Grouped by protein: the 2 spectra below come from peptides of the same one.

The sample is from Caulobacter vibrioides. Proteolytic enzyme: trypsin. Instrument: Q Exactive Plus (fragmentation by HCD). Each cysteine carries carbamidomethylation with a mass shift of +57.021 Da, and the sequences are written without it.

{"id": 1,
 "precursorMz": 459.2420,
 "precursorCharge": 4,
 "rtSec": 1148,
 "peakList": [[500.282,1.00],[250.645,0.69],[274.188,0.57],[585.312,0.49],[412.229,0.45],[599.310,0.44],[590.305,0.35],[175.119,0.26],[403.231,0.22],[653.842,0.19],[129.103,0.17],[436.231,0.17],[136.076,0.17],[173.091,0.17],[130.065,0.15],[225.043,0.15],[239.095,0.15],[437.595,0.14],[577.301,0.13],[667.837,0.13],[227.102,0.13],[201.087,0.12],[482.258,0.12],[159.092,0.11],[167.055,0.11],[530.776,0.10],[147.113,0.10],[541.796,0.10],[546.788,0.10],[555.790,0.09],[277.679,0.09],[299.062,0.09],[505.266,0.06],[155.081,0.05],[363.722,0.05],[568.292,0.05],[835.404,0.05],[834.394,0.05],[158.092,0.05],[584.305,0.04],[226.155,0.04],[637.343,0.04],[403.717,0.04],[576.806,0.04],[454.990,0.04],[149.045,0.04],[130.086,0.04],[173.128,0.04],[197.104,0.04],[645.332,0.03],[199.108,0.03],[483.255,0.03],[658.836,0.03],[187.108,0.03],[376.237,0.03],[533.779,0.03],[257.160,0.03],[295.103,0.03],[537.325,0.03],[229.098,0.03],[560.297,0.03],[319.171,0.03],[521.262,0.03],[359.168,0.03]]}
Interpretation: RGLARPGDWTSHPEVR
Match probability: 99%
What each peak is: 175.119 = y1+, 274.188 = y2+, 403.231 = y3+, 500.282 = y4+, 250.645 = y4++, 637.343 = y5+, 319.171 = y5++, 277.679 = b5++, 412.229 = b8++, 505.266 = b9++, 555.790 = b10++, 599.310 = b11++, 667.837 = b12++, 158.092 = y1-NH3+, 257.160 = y2-NH3+, 483.255 = y4-NH3+, 197.104 = b2-NH3+, 537.325 = b5-NH3+, 403.717 = b8-NH3++, 546.788 = b10-H2O++, 590.305 = b11-H2O++, 658.836 = b12-H2O++, 454.990 = parent-NH3++++, 155.081 = int PG, 199.108 = int PE-CO, 227.102 = int PE, 159.092 = W immonium

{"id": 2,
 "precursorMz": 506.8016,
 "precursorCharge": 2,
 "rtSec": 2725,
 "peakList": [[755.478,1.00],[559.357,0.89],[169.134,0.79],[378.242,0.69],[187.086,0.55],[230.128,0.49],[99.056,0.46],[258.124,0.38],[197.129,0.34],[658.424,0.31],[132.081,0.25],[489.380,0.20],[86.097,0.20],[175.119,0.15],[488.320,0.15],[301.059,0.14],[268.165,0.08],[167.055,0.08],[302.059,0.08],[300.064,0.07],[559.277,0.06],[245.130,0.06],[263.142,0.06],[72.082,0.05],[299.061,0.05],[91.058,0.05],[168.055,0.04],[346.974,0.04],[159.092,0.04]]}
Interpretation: AWPVATIVR
Match probability: 99%
What each peak is: 175.119 = y1+, 488.320 = y4+, 559.357 = y5+, 658.424 = y6+, 755.478 = y7+, 378.242 = y7++, 258.124 = b2+, 230.128 = a2+, 169.134 = int PV-CO, 197.129 = int PV, 268.165 = int PVA, 72.082 = V immonium, 86.097 = L/I immonium, 159.092 = W immonium

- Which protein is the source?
  Dihydroorotase (CCNA_00392, A0A0H3C5S1).

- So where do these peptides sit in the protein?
  RGLARPGDWTSHPEVR (192-207), AWPVATIVR (409-417).

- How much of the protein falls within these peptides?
  Together they cover 25 out of 444 residues (6%).